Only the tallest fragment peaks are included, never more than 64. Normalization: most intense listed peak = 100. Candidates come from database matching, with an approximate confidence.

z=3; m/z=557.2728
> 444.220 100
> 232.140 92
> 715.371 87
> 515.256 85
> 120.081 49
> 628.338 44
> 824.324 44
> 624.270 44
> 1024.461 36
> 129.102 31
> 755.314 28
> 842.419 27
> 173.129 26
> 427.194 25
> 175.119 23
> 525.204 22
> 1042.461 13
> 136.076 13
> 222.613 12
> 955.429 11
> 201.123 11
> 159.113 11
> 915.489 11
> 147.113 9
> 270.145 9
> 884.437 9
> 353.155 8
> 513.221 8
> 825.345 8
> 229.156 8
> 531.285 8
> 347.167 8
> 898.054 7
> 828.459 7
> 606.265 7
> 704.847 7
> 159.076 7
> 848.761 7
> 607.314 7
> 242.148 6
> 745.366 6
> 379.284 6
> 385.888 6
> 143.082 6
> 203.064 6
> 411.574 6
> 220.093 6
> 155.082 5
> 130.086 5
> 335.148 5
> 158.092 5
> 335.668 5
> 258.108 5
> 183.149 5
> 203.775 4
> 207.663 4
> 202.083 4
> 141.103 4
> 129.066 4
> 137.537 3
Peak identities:
ion	m/z
b2	129.07
y1-NH3	158.09
SL-CO internal	173.13
y1	175.12
SL internal	201.12
y4^2	222.61
y2	232.14
b4-H2O	335.15
y3	347.17
b4	353.16
y4-NH3	427.19
y4	444.22
y5	515.26
b6	525.20
b7-H2O	606.27
b7	624.27
y6	628.34
y7	715.37
b8	755.31
y8	828.46
y9	915.49
b10	955.43
b11-H2O	1024.46
b11	1042.46
Assignment: AGHSGDVMSLSLAPDGR [99%]
Calculated mass: 1668.7890 Da; Error: +4.5 ppm; Bonds covered: 13 of 16; Source protein: Guanine nucleotide-binding protein G(I)/G(S)/G(T) subunit beta-2 (GNB2, P62879); Organism: Homo sapiens; Order taken from the database: A1-G2, H3-S4, G5-D6

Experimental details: The sample was sourced from Homo sapiens. MS2 fragmentation method: HCD.